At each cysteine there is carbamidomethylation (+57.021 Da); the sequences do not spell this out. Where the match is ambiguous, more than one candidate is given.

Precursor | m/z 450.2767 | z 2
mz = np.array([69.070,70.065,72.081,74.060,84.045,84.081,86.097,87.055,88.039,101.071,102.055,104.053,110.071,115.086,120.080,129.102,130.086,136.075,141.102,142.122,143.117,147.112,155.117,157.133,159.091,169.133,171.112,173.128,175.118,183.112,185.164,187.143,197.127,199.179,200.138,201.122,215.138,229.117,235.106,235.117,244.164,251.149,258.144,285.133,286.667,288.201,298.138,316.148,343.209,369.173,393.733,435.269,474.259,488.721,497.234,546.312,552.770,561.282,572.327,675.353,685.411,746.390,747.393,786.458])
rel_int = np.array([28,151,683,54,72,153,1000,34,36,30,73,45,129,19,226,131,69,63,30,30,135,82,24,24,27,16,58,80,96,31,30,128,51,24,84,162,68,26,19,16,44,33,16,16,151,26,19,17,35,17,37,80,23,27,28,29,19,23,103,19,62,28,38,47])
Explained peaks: [(74.060, "imm T"), (86.097, "imm L/I"), (110.071, "imm H"), (120.080, "imm F"), (175.118, "y1"), (187.143, "a2"), (197.127, "b2-H2O"), (215.138, "b2"), (251.149, "internal LH"), (285.133, "internal HF"), (286.667, "y4++"), (288.201, "y2"), (343.209, "y5++"), (393.733, "y6++"), (435.269, "y3"), (572.327, "y4"), (685.411, "y5"), (786.458, "y6")]
Proposed peptide: ITLHFLR (very strong)
Share of listed intensity explained: 45%; Bonds covered: 6 of 6; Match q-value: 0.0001; Order not fixed by the main ion series: none

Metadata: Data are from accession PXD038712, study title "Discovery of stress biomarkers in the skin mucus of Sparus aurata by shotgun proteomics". Source organism: Sparus aurata. Sample conditions: material: skin mucus; treatment: hypoxia. Proteolysis was carried out with trypsin. The data come from Q Exactive.